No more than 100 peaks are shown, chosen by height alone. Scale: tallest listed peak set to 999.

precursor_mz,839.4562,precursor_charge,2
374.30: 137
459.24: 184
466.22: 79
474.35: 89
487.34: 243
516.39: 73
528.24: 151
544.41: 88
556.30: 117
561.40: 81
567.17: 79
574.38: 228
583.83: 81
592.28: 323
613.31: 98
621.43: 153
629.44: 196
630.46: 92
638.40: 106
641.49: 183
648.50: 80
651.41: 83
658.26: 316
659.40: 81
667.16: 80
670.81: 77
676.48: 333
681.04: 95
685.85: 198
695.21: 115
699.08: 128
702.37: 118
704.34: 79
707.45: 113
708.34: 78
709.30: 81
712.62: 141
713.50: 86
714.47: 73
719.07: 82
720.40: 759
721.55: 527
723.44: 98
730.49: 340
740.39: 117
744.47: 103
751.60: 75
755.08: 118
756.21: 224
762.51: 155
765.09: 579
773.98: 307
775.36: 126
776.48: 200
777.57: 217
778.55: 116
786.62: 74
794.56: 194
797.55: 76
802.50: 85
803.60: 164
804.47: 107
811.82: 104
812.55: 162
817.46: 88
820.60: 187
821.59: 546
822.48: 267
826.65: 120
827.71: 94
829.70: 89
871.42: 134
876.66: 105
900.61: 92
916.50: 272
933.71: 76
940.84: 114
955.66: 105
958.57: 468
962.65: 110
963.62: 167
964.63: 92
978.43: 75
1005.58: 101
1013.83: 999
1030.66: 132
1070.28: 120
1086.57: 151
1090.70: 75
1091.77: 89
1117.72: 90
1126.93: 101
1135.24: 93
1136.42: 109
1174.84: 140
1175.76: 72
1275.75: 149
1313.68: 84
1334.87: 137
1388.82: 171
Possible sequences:
  TLETFKPVNSGTLASL (firm)
Formula: C75H124N18O25; Monoisotopic mass: 1676.8985 Da; Precursor error: -0.4 ppm; Intensity explained: 24%; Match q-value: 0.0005; Protein: NADH dehydrogenase-like protein YjlD (yjlD, P80861); Location: 333-348; Protein's organism: Bacillus subtilis; Order not shown by the fragments: T1-E3, T4-F5, G11-T12
Interpreted peaks:
| m/z | ion |
|---|---|
| 561.40 | y6 |
| 574.38 | b5-H2O |
| 592.28 | b5 |
| 648.50 | y7 |
| 702.37 | b6-H2O |
| 720.40 | b6 |
| 730.49 | b14++ |
| 762.51 | y8 |
| 773.98 | b15++ |
| 817.46 | b7 |
| 916.50 | b8 |
| 958.57 | y10 |
| 1030.66 | b9 |
| 1086.57 | y11 |
| 1275.75 | b12 |
| 1334.87 | y13 |
| 1388.82 | b13 |

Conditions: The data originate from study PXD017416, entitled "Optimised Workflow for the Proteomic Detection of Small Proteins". Sample from Bacillus subtilis subsp. subtilis str. 168. Sample details: strain: 168 trp+; material: cells (intracellular proteins); extract: Lys-C digest; method: LTQ Orbitrap Elite, CID. Fragmentation = CID. The fragment scans are low resolution (about ±0.5 m/z).